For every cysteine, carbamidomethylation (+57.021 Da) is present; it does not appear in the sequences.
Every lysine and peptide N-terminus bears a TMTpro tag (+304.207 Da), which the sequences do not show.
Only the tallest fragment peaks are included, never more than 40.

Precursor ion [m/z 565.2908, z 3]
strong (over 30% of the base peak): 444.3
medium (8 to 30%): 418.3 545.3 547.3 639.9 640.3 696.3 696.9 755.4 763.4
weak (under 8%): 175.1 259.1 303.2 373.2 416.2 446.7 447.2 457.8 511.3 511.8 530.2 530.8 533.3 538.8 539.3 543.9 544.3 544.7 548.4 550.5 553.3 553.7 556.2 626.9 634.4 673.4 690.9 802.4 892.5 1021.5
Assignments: 175.1 = y1, 303.2 = y2, 416.2 = y3, 545.3 = y4, 673.4 = y5, 802.4 = y6, 530.8 = y8^2, 533.3 = b2, 634.4 = b3, 763.4 = b4, 892.5 = b5, 446.7 = b5^2, 1021.5 = b6, 511.3 = b6^2, 639.9 = b8^2, 696.3 = b9^2
Top candidate: DLTEEEQELQR (confidence 0.99)
PTMs: only the fixed ones
Molecular formula: C64[13C]7H117N17[15N]2O28
Monoisotopic mass: 1692.8491 Da
Precursor error: +0.9 ppm
Bonds covered: 9 of 10
Protein: Cell division protein FtsL (KY5_2071c, A0A291Q5U2)
Residues: 68-78
Taxon: Streptomyces formicae
Observed mass: 1692.851 Da
Residues whose order the peaks leave open: D1-L2

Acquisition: Source species: Streptomyces formicae. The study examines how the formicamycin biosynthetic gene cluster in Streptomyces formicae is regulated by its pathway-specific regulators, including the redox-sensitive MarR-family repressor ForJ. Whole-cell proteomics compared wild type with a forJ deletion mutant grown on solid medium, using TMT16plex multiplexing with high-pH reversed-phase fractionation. Experimental condition: material: whole-cell biomass; medium: SFM agar; time: 5 days growth. Peptides were produced with trypsin as the protease. The mass spectrometer used was Orbitrap Eclipse, with CID as the fragmentation method. Fragment m/z values are accurate only to about 0.5.